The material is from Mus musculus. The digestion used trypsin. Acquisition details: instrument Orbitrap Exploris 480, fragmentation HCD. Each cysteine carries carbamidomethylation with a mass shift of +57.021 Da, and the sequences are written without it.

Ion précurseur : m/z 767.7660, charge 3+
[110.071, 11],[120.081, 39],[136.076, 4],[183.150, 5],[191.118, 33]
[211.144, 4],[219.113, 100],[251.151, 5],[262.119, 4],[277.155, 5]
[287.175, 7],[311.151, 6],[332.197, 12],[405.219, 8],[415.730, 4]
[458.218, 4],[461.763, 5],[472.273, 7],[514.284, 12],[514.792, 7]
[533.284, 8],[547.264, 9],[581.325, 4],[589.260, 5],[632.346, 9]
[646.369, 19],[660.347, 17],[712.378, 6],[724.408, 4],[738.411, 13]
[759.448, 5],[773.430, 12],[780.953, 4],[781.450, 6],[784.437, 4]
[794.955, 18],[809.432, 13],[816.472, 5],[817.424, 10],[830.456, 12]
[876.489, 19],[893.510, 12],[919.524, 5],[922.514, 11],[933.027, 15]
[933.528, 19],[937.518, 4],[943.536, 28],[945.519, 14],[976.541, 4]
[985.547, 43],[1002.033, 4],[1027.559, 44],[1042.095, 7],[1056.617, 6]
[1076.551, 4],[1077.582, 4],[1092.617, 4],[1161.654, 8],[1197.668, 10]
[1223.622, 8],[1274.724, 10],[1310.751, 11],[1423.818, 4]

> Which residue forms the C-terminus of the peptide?
Serine, symbol S.

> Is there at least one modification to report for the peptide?
Negative.

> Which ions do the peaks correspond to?
632.35 is y5, 817.42 is y7 +GQ, 1027.56 is y9 +PI, 514.28 is y9^2, 1197.67 is y11 +GL, 1310.75 is y12 +L, 1423.82 is y13 +I, 780.95 is y14^2 +H, 893.51 is y16^2 +PQ, 985.55 is y18^2 +PS, 219.11 is b2 +FA, 332.20 is b3 +L, 1161.65 is b11, 581.33 is b11^2, 1274.72 is b12 +L, 1042.10 is b19^2, 976.54 is y18-H2O^2, 191.12 is a2, 183.15 is internal LP-CO, 211.14 is internal LP, 251.15 is internal HI, 277.16 is internal IY, 533.28 is internal PIGQH, 547.26 is internal PSPQH, 646.37 is internal PQHILG, 660.35 is internal PSPQHI, 110.07 is Imm-H, 120.08 is Imm-F, 136.08 is Imm-Y, 781.45 is y14^2+i

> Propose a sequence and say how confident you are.
FALPSPQHILGLPIGQHIYLS
Confidence: 0.99

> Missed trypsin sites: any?
There are none.